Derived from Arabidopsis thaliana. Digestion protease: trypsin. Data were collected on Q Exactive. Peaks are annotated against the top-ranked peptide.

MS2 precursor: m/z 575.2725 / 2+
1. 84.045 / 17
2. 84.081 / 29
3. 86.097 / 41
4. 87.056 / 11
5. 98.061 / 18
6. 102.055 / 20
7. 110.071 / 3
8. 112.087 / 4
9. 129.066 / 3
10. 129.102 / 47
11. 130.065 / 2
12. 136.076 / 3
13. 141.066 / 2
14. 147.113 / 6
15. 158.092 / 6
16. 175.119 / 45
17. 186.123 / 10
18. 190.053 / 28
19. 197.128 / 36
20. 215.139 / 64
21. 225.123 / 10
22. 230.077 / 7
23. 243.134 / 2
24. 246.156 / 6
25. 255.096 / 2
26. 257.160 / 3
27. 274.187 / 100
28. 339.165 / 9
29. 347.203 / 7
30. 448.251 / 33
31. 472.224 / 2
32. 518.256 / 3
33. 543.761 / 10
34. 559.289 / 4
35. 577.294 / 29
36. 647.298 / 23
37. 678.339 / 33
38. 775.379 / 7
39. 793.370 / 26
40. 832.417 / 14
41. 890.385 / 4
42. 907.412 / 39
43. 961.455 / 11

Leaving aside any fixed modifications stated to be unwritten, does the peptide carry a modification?
No modifications to list.

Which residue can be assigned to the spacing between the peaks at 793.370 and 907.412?
Peak-to-peak difference 114.042; matches asparagine (N), residue mass 114.043.

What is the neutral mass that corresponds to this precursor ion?
1148.530 Da [(m/z − 1.00728) × 2].

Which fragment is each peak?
{"y1": 175.119, "y2": 246.156, "y3": 347.203, "y4": 448.251, "y5": 577.294, "y6": 678.339, "y7": 793.370, "y8": 907.412, "b2": 243.134, "y1-NH3": 158.092, "y8-NH3": 890.385, "b2-H2O": 225.123, "b3-H2O": 339.165, "a1": 102.055, "a2": 215.139, "internal ND": 230.077, "Imm-E-H2O": 84.045, "Imm-L/I": 86.097, "Imm-N": 87.056, "Imm-R-NH3": 112.087}

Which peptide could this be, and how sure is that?
ELNDTETTAR 99%